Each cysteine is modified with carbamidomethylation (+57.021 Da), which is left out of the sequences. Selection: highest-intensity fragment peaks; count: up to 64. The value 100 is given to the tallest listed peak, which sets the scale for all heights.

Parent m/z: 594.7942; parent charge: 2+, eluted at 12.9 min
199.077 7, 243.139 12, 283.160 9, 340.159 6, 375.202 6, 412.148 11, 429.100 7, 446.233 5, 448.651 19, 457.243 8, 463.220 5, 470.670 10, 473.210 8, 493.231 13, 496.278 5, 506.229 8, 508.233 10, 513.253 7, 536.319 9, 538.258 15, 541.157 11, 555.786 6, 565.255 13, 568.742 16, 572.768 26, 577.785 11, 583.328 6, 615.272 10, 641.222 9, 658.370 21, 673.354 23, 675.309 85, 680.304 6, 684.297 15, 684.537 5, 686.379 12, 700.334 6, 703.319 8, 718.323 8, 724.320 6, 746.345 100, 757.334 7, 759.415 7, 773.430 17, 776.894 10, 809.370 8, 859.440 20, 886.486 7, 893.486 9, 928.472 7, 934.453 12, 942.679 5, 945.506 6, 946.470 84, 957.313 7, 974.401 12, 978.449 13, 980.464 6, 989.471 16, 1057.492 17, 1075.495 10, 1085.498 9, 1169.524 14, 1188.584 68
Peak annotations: y3 +AER 375.202, y4 +A 446.233, y6 +ND 675.309, y7 +A 746.345, y8 +L 859.440, y9 +S 946.470, y10 +E 1075.495, y10++ 538.258, b2 +LE 243.139, y9-H2O 928.472, y10-H2O 1057.492, b5-H2O 496.278
Best candidate: LESLANDAAER
Chance of being right: 99%
Also possible: n/a
Theoretical neutral mass: 1187.5782 Da
Error: -3.7 ppm
Share of listed intensity explained: 38%
Backbone bonds with an ion: 7 of 10
Measured neutral mass: 1187.574 Da
Stretches of unproven order: N6-D7, A9-R11

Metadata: The sample was taken from Phytophthora nicotianae. The sample: material: zoospore flagella membrane fraction; time: zoospore stage; medium: V8 liquid medium, then 2% water agar for 7 days, zoospores released in water; extract: membrane-enriched (Mem-PER), SDS-PAGE gel band in-gel tryptic digest. For digestion, trypsin was used. The data come from timsTOF Pro.